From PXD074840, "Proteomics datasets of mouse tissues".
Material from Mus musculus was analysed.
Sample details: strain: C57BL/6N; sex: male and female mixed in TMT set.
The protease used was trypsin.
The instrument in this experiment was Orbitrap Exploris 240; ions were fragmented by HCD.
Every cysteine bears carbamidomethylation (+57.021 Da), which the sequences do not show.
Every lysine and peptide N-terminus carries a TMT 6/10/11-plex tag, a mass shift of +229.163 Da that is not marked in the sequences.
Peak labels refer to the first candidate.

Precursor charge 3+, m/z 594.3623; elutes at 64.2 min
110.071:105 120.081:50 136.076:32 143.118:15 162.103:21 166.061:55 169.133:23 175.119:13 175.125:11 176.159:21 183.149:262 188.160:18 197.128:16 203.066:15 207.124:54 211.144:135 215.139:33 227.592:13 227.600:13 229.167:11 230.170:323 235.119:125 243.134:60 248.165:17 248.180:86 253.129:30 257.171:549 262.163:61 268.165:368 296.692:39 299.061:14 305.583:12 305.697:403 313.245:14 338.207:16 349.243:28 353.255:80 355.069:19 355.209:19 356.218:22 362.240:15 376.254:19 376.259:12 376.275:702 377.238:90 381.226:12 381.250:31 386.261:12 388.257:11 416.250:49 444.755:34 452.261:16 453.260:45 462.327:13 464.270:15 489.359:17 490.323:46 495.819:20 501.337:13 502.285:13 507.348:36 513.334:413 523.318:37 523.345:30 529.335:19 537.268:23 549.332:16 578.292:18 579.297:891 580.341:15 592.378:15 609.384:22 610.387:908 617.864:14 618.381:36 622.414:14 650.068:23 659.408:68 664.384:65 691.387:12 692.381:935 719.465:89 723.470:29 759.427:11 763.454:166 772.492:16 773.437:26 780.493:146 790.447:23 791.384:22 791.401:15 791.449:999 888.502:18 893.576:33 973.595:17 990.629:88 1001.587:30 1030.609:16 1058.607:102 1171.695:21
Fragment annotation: y1 = 376.275, y2 = 513.334, y2++ = 257.171, y3 = 610.387, y3++ = 305.697, y4 = 723.470, y4++ = 362.240, y5 = 780.493, y6 = 893.576, y7 = 990.629, y7++ = 495.819, y10++ = 659.408, b1 = 377.238, b2 = 464.270, b3 = 579.297, b4 = 692.381, b5 = 791.449, b6 = 888.502, b7 = 1001.587, b8 = 1058.607, b9 = 1171.695, y3-H2O = 592.378, y7-NH3 = 973.595, b5-H2O = 773.437, a1 = 349.243, a4 = 664.384, a5 = 763.454, a8 = 1030.609, int(VP-CO) = 169.133, int(PI-CO) = 183.149, int(VP) = 197.128, int(SD) = 203.066, int(PH-CO) = 207.124, int(PI) = 211.144, int(PH) = 235.119, int(PIG) = 268.165, int(PIGL) = 381.250, imm(H) = 110.071, imm(F) = 120.081, whole tag = 230.170
First choice: FSDLVPIGLPHK, near certain, 99%
Elemental formula: C79[13C]8H139N17[15N]2O20
Calculated monoisotopic mass: 1780.0653 Da
Precursor mass error: -0.1 ppm
Bond coverage: 11 of 11
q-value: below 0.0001
Precursor neutral mass: 1780.065 Da
Residues whose order the peaks leave open: none